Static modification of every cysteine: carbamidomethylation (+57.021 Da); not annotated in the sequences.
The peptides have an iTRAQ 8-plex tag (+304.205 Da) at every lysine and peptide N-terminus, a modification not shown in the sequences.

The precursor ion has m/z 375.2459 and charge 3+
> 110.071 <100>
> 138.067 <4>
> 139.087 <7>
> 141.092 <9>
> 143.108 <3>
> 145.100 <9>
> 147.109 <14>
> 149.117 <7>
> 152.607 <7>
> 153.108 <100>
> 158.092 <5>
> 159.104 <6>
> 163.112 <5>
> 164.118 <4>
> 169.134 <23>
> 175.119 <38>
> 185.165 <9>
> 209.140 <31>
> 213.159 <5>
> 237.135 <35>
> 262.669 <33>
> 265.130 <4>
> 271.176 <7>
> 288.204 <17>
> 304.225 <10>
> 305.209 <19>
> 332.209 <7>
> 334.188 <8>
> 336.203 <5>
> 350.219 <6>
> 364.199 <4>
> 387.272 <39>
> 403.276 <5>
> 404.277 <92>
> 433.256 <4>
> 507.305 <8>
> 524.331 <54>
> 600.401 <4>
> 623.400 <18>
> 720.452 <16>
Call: VPVHVIR, secure
Error: -1.9 ppm | Bonds covered: 6 of 6 | Residues the ladder does not order: none
Peak identities:
> 110.071 <100> immonium H
> 138.067 <4> n/a
> 139.087 <7> n/a
> 141.092 <9> n/a
> 143.108 <3> n/a
> 145.100 <9> n/a
> 147.109 <14> n/a
> 149.117 <7> n/a
> 152.607 <7> n/a
> 153.108 <100> n/a
> 158.092 <5> y1-NH3
> 159.104 <6> n/a
> 163.112 <5> n/a
> 164.118 <4> n/a
> 169.134 <23> n/a
> 175.119 <38> y1
> 185.165 <9> VI-CO internal
> 209.140 <31> VH-CO internal
> 213.159 <5> VI internal
> 237.135 <35> VH internal
> 262.669 <33> y4++
> 265.130 <4> n/a
> 271.176 <7> y2-NH3
> 288.204 <17> y2
> 304.225 <10> n/a
> 305.209 <19> n/a
> 332.209 <7> n/a
> 334.188 <8> PVH internal
> 336.203 <5> VHV internal
> 350.219 <6> HVI internal
> 364.199 <4> n/a
> 387.272 <39> y3
> 403.276 <5> n/a
> 404.277 <92> b1
> 433.256 <4> PVHV internal
> 507.305 <8> y4-NH3
> 524.331 <54> y4
> 600.401 <4> b3
> 623.400 <18> y5
> 720.452 <16> y6

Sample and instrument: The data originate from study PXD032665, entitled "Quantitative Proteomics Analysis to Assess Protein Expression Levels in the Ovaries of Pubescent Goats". The material is from Capra hircus. Conditions of this sample: strain: Anhui white goat; material: ovary; itraq mix: prepubertal and pubertal ovaries. Digest: trypsin. Spectra were acquired on Q Exactive HF.